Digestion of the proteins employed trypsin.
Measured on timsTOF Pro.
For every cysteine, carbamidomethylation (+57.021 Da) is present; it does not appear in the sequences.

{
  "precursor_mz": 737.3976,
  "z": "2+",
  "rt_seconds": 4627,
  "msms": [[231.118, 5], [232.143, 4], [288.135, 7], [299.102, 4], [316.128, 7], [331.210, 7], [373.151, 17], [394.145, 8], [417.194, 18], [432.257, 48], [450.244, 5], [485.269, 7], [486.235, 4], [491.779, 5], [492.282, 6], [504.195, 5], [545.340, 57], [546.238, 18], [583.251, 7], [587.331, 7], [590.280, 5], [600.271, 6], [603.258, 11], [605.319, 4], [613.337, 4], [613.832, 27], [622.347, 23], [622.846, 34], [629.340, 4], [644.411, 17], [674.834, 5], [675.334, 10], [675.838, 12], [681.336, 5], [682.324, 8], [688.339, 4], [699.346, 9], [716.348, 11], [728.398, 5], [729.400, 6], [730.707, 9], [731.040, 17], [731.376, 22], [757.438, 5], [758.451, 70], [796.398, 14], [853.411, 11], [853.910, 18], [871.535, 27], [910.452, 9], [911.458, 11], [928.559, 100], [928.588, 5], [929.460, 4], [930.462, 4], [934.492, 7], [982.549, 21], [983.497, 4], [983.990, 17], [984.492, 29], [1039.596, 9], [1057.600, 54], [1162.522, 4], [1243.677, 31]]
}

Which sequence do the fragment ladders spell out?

Precursor: m/z 737.3976; charge: 2+; neutral mass: 1472.781 Da.

We read the y series from the C-terminus, starting from water plus a proton (19.018):
y2 232.143: +213.125 = a gap consistent with G + R, or N + V
y3 331.210: +99.067 = V
y4 432.257: +101.047 = T
y5 545.340: +113.083 = L/I
y6 644.411: +99.071 = V
y7 758.451: +114.040 = N
y8 871.535: +113.084 = L/I
y9 928.559: +57.024 = G
y10 1057.600: +129.041 = E
y11 1243.677: +186.077 = W
Delta (MH+ - last y): 230.11 = a gap consistent with M + V

The b ions, taken from the N-terminus, build up from a proton (1.007):
b2 231.118: +230.111 = a gap consistent with M + V
b3 417.194: +186.076 = W
b4 546.238: +129.044 = E
b5 603.258: +57.020 = G
b6 716.348: +113.090 = L/I
b8 929.460: +213.112 = a gap consistent with G + R, or N + V

These steps get as far as [gap 230.111]WEGLNVLTV[gap 213.125], leaving the gaps open. I and L are not distinguished.

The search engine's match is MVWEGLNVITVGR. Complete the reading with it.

The gap of 230.111 is MV, calculated 230.109.
The gap of 213.125 is GR, calculated 213.123.
Peptide mass: 1472.781 Da (calculated).

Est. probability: 0.99
Interpreted peaks: 232.14 is y2 +GR; 331.21 is y3 +V; 432.26 is y4 +T; 545.34 is y5 +I; 644.41 is y6 +V; 758.45 is y7 +N; 871.54 is y8 +L; 928.56 is y9 +G; 1057.60 is y10 +E; 1243.68 is y11 +W; 622.35 is y11(2+); 231.12 is b2 +MV; 417.19 is b3 +W; 546.24 is b4 +E; 603.26 is b5 +G; 716.35 is b6 +L; 929.46 is b8 +NV; 1039.60 is y10-18; 613.34 is y11-18(2+); 613.83 is y11-17(2+); 728.40 is precursor-18(2+); 288.14 is internal WE-28; 316.13 is internal WE; 373.15 is internal WEG; 486.24 is internal WEGL; 622.85 is y11(2+) M+1; 930.46 is b8 M+1